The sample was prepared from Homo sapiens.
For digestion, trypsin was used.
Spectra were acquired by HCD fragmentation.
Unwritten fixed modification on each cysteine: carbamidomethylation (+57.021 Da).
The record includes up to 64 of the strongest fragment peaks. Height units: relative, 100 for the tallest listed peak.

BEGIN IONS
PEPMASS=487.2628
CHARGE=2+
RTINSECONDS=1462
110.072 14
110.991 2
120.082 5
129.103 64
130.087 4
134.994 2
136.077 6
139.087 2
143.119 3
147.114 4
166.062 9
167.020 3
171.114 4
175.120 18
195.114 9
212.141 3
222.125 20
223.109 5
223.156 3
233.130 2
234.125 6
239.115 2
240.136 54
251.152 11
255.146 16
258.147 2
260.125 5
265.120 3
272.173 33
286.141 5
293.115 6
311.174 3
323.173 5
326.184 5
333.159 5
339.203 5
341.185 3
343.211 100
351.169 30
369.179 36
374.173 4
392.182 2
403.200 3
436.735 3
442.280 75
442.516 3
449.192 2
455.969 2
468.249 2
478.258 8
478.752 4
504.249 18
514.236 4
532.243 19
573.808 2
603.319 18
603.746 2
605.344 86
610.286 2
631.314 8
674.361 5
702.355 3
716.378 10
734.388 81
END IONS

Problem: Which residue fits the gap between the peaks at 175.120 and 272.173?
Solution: The spacing of 97.053 matches proline (P), whose residue mass is 97.053.

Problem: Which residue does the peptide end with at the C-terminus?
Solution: R (arginine).

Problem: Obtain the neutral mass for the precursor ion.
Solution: A neutral mass of 972.511 Da follows from (m/z − 1.00728) × 2.

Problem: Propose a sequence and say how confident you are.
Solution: (pyro)-QKEYVAPR - very strong

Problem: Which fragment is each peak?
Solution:
- Y immonium, 136.077
- internal VA-CO, 143.119
- internal VA, 171.114
- y1, 175.120
- a2, 212.141
- b2-H2O, 222.125
- b2-NH3, 223.109
- b2, 240.136
- y2-NH3, 255.146
- internal KE, 258.147
- internal EY-CO, 265.120
- y2, 272.173
- internal EY, 293.115
- y3-NH3, 326.184
- a3, 341.185
- y3, 343.211
- b3-H2O, 351.169
- b3, 369.179
- internal EYV-H2O, 374.173
- internal EYV, 392.182
- y4, 442.280
- precursor-H2O++, 478.258
- precursor-NH3++, 478.752
- a4, 504.249
- b4-H2O, 514.236
- b4, 532.243
- a5, 603.319
- y5, 605.344
- b5, 631.314
- b6, 702.355
- y6-H2O, 716.378
- y6, 734.388